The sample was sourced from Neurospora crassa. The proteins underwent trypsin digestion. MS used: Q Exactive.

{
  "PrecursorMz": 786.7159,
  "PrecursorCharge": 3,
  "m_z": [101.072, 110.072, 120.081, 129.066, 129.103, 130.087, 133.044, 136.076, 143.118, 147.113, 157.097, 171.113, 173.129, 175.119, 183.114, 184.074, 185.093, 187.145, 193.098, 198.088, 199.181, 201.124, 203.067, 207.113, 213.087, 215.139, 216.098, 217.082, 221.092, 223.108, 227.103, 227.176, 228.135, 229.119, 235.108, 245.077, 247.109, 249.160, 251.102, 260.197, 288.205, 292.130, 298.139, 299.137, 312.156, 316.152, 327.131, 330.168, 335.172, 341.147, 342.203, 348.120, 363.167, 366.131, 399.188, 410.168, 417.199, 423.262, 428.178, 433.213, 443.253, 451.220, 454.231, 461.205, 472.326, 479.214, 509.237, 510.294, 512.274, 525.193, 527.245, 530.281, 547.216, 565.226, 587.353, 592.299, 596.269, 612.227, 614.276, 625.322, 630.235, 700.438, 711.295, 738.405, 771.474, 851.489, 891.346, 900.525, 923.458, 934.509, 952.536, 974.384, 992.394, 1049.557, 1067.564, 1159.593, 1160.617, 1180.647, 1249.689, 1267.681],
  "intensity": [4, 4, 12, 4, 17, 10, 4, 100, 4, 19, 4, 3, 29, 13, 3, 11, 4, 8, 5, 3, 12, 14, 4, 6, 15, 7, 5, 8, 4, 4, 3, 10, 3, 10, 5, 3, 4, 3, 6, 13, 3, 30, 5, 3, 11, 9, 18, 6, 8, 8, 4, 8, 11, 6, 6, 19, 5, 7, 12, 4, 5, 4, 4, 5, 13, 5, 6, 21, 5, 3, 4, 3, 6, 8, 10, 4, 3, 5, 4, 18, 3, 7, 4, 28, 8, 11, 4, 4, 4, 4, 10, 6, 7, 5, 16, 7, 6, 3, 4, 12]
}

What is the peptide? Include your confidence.
AGYASDPDNTVSIDTLLDSYIK - 0.99

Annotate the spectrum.
a2+ at 101.072, b2+ at 129.066, y1-H2O+ at 129.103, y1-NH3+ at 130.087, imm(Y) at 136.076, y1+ at 147.113, internal TV-CO at 173.129, internal TV-H2O at 183.114, internal DP-CO at 185.093, internal TL-CO at 187.145, internal GY-CO at 193.098, internal NT-H2O at 198.088, internal LL-CO at 199.181, internal TV at 201.124, internal SD at 203.067, internal YA-CO at 207.113, internal DP at 213.087, internal TL at 215.139, internal NT at 216.098, internal DT at 217.082, internal GY at 221.092, internal SY-CO at 223.108, internal LL at 227.176, internal ID at 229.119, internal YA at 235.108, internal SY at 251.102, y2+ at 260.197, b3+ at 292.130, internal SID-H2O at 298.139, internal IDT-H2O at 312.156, internal SID at 316.152, internal PDN at 327.131, internal IDT at 330.168, a4+ at 335.172, internal LLD at 342.203, internal DSY-H2O at 348.120, b4+ at 363.167, internal DSY at 366.131, internal SIDT at 417.199, y3+ at 423.262, internal PDNT at 428.178, internal IDTL at 443.253, internal LDSY at 479.214, y4+ at 510.294, internal PDNTV at 527.245, b6-H2O+ at 547.216, b6+ at 565.226, internal PDNTVS at 614.276, y5+ at 625.322, y6+ at 738.405, y7+ at 851.489, b9+ at 891.346, y8+ at 952.536, b10-H2O+ at 974.384, b10+ at 992.394, y9-H2O+ at 1049.557, y9+ at 1067.564, y10+ at 1180.647, y11+ at 1267.681

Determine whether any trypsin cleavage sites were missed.
It has none.

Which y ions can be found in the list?
y1, y2, y3, y4, y5, y6, y7, y8, y9, y10 and y11.